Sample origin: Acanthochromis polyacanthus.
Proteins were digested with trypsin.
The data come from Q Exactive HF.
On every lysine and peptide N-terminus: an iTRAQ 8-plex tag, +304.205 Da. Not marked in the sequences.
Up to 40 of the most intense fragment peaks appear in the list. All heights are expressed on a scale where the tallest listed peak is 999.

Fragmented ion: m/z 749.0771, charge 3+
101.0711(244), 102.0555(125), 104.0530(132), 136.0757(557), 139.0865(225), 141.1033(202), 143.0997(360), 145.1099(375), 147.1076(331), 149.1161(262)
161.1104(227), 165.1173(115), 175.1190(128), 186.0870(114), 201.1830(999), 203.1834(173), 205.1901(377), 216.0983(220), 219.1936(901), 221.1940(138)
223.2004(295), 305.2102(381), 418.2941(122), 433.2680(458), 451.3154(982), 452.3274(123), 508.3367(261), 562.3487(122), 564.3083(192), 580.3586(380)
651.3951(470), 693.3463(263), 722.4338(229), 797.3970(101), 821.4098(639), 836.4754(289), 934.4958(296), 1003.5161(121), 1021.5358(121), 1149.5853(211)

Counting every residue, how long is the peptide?
Its length is 14 residues.

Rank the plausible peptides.
QMEQISQFLNAAEK
Estimated confidence: 0.99
Close rivals: none found

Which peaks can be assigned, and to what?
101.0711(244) Q immonium, 102.0555(125) E immonium, 104.0530(132) M immonium, 136.0757(557) none, 139.0865(225) none, 141.1033(202) none, 143.0997(360) none, 145.1099(375) none, 147.1076(331) none, 149.1161(262) none
161.1104(227) none, 165.1173(115) none, 175.1190(128) none, 186.0870(114) internal NA, 201.1830(999) none, 203.1834(173) none, 205.1901(377) none, 216.0983(220) internal SQ, 219.1936(901) none, 221.1940(138) none
223.2004(295) none, 305.2102(381) tag ion, 418.2941(122) none, 433.2680(458) b1, 451.3154(982) y1, 452.3274(123) none, 508.3367(261) none, 562.3487(122) y2-H2O, 564.3083(192) b2, 580.3586(380) y2
651.3951(470) y3, 693.3463(263) b3, 722.4338(229) y4, 797.3970(101) none, 821.4098(639) b4, 836.4754(289) y5, 934.4958(296) b5, 1003.5161(121) b6-H2O, 1021.5358(121) b6, 1149.5853(211) b7

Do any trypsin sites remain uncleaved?
No site was missed.

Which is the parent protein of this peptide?
Transgelin (A0A3Q1F7J8), residues 96 to 109; it is shared, with other genes numbering 1.

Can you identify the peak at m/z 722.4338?
That peak, m/z 722.4338, is y4: the last 4 residues (AAEK), charge 1+.